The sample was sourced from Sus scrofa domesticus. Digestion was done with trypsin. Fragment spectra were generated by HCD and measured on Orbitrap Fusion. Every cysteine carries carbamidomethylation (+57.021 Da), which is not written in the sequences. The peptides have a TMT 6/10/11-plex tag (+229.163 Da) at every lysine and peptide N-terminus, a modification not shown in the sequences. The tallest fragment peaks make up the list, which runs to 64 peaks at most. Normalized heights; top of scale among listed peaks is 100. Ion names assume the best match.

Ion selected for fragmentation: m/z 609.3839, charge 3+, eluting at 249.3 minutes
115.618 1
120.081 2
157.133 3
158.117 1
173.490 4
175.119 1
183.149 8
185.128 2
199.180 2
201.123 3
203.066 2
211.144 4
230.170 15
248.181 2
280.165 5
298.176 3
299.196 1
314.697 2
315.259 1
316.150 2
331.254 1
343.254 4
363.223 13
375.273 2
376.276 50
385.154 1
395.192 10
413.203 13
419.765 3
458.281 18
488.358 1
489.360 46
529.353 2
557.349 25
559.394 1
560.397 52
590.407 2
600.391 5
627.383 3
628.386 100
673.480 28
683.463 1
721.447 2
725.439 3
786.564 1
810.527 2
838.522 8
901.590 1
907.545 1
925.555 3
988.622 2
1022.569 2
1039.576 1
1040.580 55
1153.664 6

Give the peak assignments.
376.276 is y1 +K, 489.360 is y2 +I, 560.397 is y3 +A, 673.480 is y4 +I, 786.564 is y5 +I, 901.590 is y6 +D, 988.622 is y7 +S, 343.254 is b1 +L, 458.281 is b2 +D, 557.349 is b3 +V, 628.386 is b4 +A, 725.439 is b5 +P, 838.522 is b6 +I, 925.555 is b7 +S, 1040.580 is b8 +D, 1153.664 is b9 +I, 907.545 is b7-H2O, 1022.569 is b8-H2O, 315.259 is a1, 529.353 is a3, 600.391 is a4, 810.527 is a6, 157.133 is IA-CO internal, 183.149 is PI-CO internal, 185.128 is IA internal, 201.123 is IS internal, 203.066 is SD internal, 211.144 is PI internal, 280.165 is PIS-H2O internal, 298.176 is PIS internal, 316.150 is ISD internal, 413.203 is PISD internal, 230.170 is intact tag

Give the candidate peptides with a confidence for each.
LDVAPISDIIAIK
Estimated confidence: 0.99

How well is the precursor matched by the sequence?
Theoretical m/z 609.3850; mass error -1.7 ppm.

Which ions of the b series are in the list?
b1, b2, b3, b4, b5, b6, b7, b8 and b9.

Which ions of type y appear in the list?
y1, y2, y3, y4, y5, y6 and y7.

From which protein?
Electron transfer flavoprotein subunit alpha (ETFA, A0A8D1YEU9), residues 127 to 139 (shared; other genes: 14).